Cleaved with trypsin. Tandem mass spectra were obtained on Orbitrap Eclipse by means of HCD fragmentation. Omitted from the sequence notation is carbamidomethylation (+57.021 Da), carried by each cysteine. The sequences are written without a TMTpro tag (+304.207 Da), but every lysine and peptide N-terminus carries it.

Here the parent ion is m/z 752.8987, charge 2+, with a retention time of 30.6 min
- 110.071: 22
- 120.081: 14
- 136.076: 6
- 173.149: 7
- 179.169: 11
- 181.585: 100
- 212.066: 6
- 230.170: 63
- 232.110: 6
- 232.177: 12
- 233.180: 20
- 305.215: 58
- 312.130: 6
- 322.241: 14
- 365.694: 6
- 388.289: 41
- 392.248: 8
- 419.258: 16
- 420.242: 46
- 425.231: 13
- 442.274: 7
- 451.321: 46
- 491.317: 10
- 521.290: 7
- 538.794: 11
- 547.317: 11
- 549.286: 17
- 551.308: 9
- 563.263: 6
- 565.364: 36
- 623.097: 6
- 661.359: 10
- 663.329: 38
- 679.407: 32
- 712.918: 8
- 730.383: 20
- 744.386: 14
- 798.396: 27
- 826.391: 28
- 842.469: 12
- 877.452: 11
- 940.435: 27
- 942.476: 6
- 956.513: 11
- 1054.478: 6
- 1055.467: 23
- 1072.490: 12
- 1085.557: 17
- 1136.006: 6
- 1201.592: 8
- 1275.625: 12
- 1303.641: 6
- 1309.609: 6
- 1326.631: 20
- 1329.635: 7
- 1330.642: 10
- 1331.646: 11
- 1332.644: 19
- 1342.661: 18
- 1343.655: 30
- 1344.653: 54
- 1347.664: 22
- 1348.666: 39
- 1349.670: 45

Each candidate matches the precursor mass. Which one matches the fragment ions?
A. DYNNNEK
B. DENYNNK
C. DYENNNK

B
Ion types: b and y; matched: 4 for A, 12 for B and 8 for C.

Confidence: secure, 99%
Peaks accounted for: 451.321 is y1 +K, 565.364 is y2 +N, 679.407 is y3 +N, 842.469 is y4 +Y, 956.513 is y5 +N, 1085.557 is y6 +E, 420.242 is b1 +D, 549.286 is b2 +E, 663.329 is b3 +N, 826.391 is b4 +Y, 940.435 is b5 +N, 1054.478 is b6 +N, 392.248 is a1, 521.290 is a2, 798.396 is a4, 744.386 is p-NH3²⁺, 136.076 is Imm-Y, 305.215 is whole tag